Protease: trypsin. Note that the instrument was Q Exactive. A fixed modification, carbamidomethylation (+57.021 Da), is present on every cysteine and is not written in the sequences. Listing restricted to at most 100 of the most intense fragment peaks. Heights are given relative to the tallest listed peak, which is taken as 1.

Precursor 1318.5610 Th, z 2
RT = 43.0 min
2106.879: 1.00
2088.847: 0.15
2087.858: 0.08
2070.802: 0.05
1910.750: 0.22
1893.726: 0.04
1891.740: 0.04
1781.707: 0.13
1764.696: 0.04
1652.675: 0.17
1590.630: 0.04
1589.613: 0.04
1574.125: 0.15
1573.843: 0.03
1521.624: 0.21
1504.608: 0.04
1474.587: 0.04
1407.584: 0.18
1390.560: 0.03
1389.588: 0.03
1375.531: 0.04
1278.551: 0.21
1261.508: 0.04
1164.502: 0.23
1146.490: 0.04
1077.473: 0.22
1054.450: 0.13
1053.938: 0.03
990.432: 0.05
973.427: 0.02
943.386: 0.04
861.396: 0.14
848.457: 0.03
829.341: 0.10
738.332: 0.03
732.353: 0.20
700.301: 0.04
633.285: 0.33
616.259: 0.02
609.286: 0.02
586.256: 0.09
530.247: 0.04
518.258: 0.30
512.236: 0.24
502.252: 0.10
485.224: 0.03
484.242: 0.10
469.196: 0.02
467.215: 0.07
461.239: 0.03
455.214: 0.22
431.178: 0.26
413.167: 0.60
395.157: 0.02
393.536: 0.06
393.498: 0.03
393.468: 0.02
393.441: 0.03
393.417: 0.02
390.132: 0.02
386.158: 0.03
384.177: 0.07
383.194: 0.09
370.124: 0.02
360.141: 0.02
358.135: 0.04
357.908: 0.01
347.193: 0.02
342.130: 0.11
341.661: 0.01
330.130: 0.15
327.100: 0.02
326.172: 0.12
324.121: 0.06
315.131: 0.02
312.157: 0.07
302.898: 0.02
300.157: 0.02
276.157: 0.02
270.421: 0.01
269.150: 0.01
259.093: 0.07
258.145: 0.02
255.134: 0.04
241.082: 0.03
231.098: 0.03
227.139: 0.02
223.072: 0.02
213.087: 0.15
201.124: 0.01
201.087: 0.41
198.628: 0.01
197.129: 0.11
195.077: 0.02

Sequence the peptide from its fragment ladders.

The precursor's neutral mass is 2635.107 Da, given m/z 1318.5610 and charge 2+.

y fragments, read from the C-terminus, starting with one water and one proton (19.018):
y2 276.157: +257.139 = a gap consistent with E + K, or R + T
y3 347.193: +71.036 = A
y4 461.239: +114.046 = N
y5 518.258: +57.019 = G
y6 633.285: +115.027 = maybe D
y7 732.353: +99.068 = V
y8 861.396: +129.043 = E
y9 990.432: +129.036 = E
y10 1077.473: +87.041 = S
y11 1164.502: +87.029 = S
y12 1278.551: +114.049 = N
y13 1407.584: +129.033 = E
y14 1521.624: +114.040 = N
y15 1652.675: +131.051 = M
y16 1781.707: +129.032 = E
y17 1910.750: +129.043 = E
y19 2106.879: +196.129 = a gap consistent with P + V
Remaining mass between the last y ion and MH+: 529.24 = an unresolved gap

b ladder, starting at 1.007 for a proton, read from the N-terminus:
b2 201.087: +200.080 = a gap consistent with A + E
b3 330.130: +129.043 = E
b4 431.178: +101.048 = T
b5 530.247: +99.069 = V

What the steps support is [gap 200.080]ETV[gap 196.129]EEMNENSSEEV[gap 115.027]GNA[gap 257.139]; they leave the rest open.

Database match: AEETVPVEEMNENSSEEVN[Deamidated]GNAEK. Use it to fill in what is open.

The gap of 200.080 is AE, calculated 200.080.
The gap of 196.129 is PV, calculated 196.121.
The gap of 115.027 is N[Deamidated], calculated 115.027.
The gap of 257.139 is EK, calculated 257.138.
Calculated mass 2635.108 Da; observed 2635.107 Da.

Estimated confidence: 0.99
Fragment annotation: 276.157 y2, 347.193 y3, 461.239 y4, 518.258 y5, 633.285 y6, 732.353 y7, 861.396 y8, 990.432 y9, 1077.473 y10, 1164.502 y11, 1278.551 y12, 1407.584 y13, 1521.624 y14, 1652.675 y15, 1781.707 y16, 1910.750 y17, 2106.879 y19, 1053.938 y19^2+, 201.087 b2, 330.130 b3, 431.178 b4, 530.247 b5, 258.145 y2-H2O, 616.259 y6-NH3, 1146.490 y11-H2O, 1261.508 y12-NH3, 1389.588 y13-H2O, 1390.560 y13-NH3, 1504.608 y14-NH3, 1764.696 y16-NH3, 1893.726 y17-NH3, 2088.847 y19-H2O, 413.167 b4-H2O, 512.236 b5-H2O, 609.286 b6-H2O, 502.252 a5, 197.129 int VP, 201.124 int TV, 213.087 int ET-H2O, 231.098 int ET, 241.082 int EE-H2O, 259.093 int EE, 315.131 int NAE, 326.172 int PVE, 342.130 int EET-H2O, 358.135 int NEN, 360.141 int EET, 390.132 int EEM, 455.214 int PVEE, 586.256 int PVEEM, 700.301 int PVEEMN